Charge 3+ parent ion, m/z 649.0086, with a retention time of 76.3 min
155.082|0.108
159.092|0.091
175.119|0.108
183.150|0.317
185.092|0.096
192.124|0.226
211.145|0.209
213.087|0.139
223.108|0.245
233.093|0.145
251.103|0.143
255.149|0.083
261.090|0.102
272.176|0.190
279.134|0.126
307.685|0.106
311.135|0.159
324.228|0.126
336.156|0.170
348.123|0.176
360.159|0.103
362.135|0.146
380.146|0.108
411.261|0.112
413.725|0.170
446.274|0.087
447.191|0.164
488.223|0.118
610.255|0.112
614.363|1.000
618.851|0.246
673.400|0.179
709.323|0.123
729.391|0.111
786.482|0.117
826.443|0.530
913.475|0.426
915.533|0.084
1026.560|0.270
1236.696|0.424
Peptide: YSEMVVPILSPDPAK(+57.02)NK (prob. 65%); else YSEMVVPILSPDPAKNK(+57.02) (prob. 10%)
Precursor neutral mass: 1944.004 Da
Peak assignments (top candidate): 183.15 = internal PI-CO | 185.09 = internal SP | 211.15 = internal PI | 213.09 = internal PD | 223.11 = a2 | 233.09 = b2-H2O | 251.10 = b2 | 261.09 = internal EM | 307.69 = y5++ | 324.23 = internal PIL | 348.12 = internal SEM | 360.16 = internal EMV | 362.14 = b3-H2O | 380.15 = b3 | 411.26 = internal PILS | 413.73 = y7++ | 446.27 = y3 | 447.19 = internal SEMV | 610.26 = b5 | 614.36 = y5 | 618.85 = y11++ | 709.32 = b6 | 729.39 = y6 | 826.44 = y7 | 913.48 = y8 | 1026.56 = y9 | 1236.70 = y11

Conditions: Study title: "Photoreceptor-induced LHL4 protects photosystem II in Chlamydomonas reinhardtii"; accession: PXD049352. The specimen is from Chlamydomonas reinhardtii. The proteins were cleaved with trypsin. Source instrument: Orbitrap Exploris 480.